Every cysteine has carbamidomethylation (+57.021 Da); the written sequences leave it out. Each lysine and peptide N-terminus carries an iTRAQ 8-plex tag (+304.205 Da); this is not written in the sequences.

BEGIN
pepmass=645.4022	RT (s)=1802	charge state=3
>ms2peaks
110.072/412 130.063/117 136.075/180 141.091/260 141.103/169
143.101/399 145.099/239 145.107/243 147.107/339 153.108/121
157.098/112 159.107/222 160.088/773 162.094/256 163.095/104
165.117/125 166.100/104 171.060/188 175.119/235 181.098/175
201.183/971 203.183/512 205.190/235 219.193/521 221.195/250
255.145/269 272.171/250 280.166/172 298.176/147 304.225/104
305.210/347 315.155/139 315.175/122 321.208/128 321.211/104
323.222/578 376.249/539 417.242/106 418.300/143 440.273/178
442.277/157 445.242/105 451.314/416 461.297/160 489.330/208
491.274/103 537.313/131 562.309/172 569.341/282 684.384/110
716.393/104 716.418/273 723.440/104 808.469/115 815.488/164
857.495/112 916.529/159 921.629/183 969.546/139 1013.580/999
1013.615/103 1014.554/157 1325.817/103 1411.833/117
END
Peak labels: 175.119 = y1 | 272.171 = y2 | 569.341 = y5 | 716.418 = y6 | 815.488 = y7 | 916.529 = y8 | 1013.580 = y9 | 723.440 = y10²⁺ | 376.249 = b1 | 489.330 = b2 | 921.629 = b3 | 255.145 = y2-NH3 | 280.166 = internal-PTV-H2O | 298.176 = internal-PTV | 445.242 = internal-PTVF | 305.210 = cleaved tag
Ranking:
1. ALKPTVFPTVPR [99%]
Elemental formula: C77[13C]14H152N22[15N]2O21; Calculated monoisotopic mass: 1933.1974 Da; Error: -6.5 ppm; Backbone bonds with an ion: 9 of 11; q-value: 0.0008; Neutral mass: 1933.185 Da; Residues the ladder does not order: P8-V10

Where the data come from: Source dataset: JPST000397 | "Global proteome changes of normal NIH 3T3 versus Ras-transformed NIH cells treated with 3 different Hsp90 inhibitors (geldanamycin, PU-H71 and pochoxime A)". Sample species: Mus musculus. Recorded for this sample: material: cultured fibroblast cells; time: 24 h treatment; medium: DMEM with 10% fetal bovine serum; mixed in run: normal NIH-3T3 and Ras-transformed NIH-3T3 cells treated with vehicle (DMSO), geldanamycin, PU-H71 or pochoxime A. Digestion: trypsin. Measurements were performed with TripleTOF 5600 as the instrument.